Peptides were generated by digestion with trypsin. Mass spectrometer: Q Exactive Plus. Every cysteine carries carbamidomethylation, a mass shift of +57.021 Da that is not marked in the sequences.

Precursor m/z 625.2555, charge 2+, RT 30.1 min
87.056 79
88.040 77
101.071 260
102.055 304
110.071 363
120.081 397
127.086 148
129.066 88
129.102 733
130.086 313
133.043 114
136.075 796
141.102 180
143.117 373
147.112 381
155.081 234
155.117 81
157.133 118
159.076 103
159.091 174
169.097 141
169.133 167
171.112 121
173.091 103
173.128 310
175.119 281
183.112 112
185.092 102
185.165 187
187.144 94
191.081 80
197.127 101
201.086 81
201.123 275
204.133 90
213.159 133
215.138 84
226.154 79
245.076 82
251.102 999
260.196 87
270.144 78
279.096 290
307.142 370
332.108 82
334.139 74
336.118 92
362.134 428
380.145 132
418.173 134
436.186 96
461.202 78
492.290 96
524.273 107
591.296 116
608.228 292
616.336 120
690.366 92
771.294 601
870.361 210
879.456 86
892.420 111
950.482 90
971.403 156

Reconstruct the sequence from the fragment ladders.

Given a precursor m/z of 625.2555 and a charge of 2+, the neutral mass equals 1248.496 Da.

Start at 19.018 (water plus a proton) and follow the y series from the C-terminus:
y1 147.112: +128.094 = K
y2 307.142: +160.030 = C(+57.02)
y3 436.186: +129.044 = E
y5 608.228: +172.042 = maybe D + G; order not shown
y6 771.294: +163.066 = Y
y7 870.361: +99.067 = V
y8 971.403: +101.042 = T
Subtracting the last y ion from MH+: 278.10 = maybe D + Y, or F + M; order not shown

Here is the b series, read from the N-terminus and starting from a proton (1.007):
b2 279.096: +278.089 = maybe D + Y, or M + M(+15.99); order not shown
b3 380.145: +101.049 = T

That gives [gap 278.089]TVY[gap 172.042]ECK; these steps do not settle the rest.

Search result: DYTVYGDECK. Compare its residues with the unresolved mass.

The gap of 278.089 is DY, calculated 278.090.
The gap of 172.042 is GD, calculated 172.048.
Total: 1248.497 Da calculated, 1248.496 Da from the precursor.

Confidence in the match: firm
Labelled peaks:
a2	251.102
immonium Y	136.075
y1-H2O	129.102
y6	771.294
b3-H2O	362.134
y1	147.112
y2	307.142
y1-NH3	130.086
internal-TV-CO	173.128
immonium E	102.055
y5	608.228
b2	279.096
internal-TV	201.123
y7	870.361
y8	971.403
y3-H2O	418.173
b3	380.145
immonium C(cam)	133.043
internal-TV-H2O	183.112
y3	436.186
internal-YGD	336.118
internal-DE	245.076
b4-H2O	461.202
a1	88.040